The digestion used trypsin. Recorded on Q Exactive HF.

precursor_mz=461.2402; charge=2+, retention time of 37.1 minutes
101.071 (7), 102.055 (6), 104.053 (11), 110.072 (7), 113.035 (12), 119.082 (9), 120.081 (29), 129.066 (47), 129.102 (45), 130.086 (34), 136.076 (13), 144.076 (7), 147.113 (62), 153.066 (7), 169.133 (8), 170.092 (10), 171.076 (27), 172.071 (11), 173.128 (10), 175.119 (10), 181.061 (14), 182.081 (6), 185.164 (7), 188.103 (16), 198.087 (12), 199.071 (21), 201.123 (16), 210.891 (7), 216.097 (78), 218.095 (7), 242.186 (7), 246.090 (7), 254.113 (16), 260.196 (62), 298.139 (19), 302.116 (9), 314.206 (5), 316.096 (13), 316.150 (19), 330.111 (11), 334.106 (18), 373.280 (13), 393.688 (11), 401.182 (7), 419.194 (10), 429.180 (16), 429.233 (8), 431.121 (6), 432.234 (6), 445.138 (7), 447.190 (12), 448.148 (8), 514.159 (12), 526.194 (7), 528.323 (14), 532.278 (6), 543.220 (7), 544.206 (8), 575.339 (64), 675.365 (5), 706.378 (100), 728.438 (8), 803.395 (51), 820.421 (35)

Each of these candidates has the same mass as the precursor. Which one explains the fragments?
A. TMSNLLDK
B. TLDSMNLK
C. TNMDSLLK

C (TNMDSLLK). Per candidate, the matched b and y ions number 2 for A, 3 for B and 7 for C.

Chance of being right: 0.99
Peaks accounted for: Imm-M (104.053), y1-H2O (129.102), y1-NH3 (130.086), y1 (147.113), int SL-CO (173.128), a2 (188.103), b2-H2O (198.087), b2-NH3 (199.071), int SL (201.123), b2 (216.097), int NM-CO (218.095), y2-H2O (242.186), int NM (246.090), y2 (260.196), int DSL-H2O (298.139), int SLL (314.206), int MDS-H2O (316.096), int DSL (316.150), b3-NH3 (330.111), int MDS (334.106), y3 (373.280), int DSLL (429.233), b4-NH3 (445.138), int MDSL (447.190), int NMDS (448.148), y5 (575.339), y6 (706.378), y7-NH3 (803.395), y7 (820.421)